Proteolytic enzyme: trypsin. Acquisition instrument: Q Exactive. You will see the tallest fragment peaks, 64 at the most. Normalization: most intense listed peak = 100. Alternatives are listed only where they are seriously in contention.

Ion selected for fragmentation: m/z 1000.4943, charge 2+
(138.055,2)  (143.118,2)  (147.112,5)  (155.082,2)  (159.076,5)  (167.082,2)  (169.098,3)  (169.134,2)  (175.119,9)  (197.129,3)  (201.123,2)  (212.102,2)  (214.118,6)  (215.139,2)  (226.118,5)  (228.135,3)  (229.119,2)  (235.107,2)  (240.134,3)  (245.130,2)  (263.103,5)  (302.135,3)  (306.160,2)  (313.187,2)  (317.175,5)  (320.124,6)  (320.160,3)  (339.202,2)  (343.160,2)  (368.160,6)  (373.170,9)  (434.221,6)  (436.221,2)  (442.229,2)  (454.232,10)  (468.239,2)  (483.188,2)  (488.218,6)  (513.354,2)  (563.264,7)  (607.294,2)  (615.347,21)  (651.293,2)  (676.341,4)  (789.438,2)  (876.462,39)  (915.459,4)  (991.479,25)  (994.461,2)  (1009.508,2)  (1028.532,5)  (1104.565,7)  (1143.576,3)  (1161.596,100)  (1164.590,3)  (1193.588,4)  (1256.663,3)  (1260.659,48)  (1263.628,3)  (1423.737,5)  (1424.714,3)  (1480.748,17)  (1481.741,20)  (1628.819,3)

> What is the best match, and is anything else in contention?
ASVDFGYVGIDSILEQMR
Probability correct: 0.99
Also possible: none in contention

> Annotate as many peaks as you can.
| m/z | ion |
|---|---|
| 159.076 | b2 |
| 175.119 | y1 |
| 201.123 | internal SI |
| 229.119 | internal ID |
| 235.107 | internal DF-CO |
| 240.134 | b3-H2O |
| 263.103 | internal DF |
| 302.135 | internal SVD |
| 306.160 | y2 |
| 320.124 | internal DFG |
| 320.160 | internal GYV |
| 368.160 | internal FGY |
| 373.170 | b4 |
| 434.221 | y3 |
| 483.188 | internal DFGY |
| 563.264 | y4 |
| 676.341 | y5 |
| 789.438 | y6 |
| 876.462 | y7 |
| 991.479 | y8 |
| 1009.508 | b10 |
| 1104.565 | y9 |
| 1143.576 | y10-H2O |
| 1161.596 | y10 |
| 1260.659 | y11 |
| 1423.737 | y12 |
| 1480.748 | y13 |
| 1481.741 | y13 13C |

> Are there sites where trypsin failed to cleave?
No, none.

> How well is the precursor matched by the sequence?
The computed m/z is 1000.4933; the error is therefore +1.0 ppm.

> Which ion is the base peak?
m/z 1161.596 is assigned as y10, that is, the last 10 residues (GIDSILEQMR), charge 1+.